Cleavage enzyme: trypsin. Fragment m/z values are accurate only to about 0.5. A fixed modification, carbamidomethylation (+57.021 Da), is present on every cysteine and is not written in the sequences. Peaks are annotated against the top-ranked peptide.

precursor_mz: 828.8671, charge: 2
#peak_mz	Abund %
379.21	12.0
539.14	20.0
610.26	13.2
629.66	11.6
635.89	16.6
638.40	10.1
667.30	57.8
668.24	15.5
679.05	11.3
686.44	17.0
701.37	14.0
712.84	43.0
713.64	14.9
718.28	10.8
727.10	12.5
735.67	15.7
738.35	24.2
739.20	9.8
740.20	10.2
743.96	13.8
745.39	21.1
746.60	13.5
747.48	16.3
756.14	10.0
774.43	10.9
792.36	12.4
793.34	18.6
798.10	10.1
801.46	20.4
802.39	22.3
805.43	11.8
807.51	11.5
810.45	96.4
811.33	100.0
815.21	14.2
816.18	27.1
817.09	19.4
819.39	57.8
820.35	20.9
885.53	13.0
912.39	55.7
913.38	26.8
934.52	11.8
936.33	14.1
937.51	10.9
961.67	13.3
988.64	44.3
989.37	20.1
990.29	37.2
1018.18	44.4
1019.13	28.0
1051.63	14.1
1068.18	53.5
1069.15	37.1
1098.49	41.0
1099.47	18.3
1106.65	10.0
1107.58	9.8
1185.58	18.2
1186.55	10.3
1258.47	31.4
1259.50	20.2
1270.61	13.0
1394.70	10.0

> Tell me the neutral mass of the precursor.
That works out to 1655.720 Da: (m/z − 1.00728) × 2.

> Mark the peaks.
379.21 = y3 | 539.14 = y4 | 610.26 = y5 | 667.30 = y6 | 738.35 = y7 | 912.39 = y9 | 1098.49 = y10 | 1258.47 = y11 | 686.44 = y12^2 | 745.39 = b6 | 990.29 = b9 | 819.39 = precursor-H2O^2 | 668.24 = y6 13C | 739.20 = y7 13C | 913.38 = y9 13C | 1099.47 = y10 13C | 1259.50 = y11 13C

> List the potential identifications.
GEVLCWSSAGACGFR
Confidence in the match: 99%

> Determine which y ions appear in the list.
y3, y4, y5, y6, y7, y9, y10, y11 and y12.

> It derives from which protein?
Small ribosomal subunit protein uS11c (rps11, Q7YKX3), residues 40 to 54.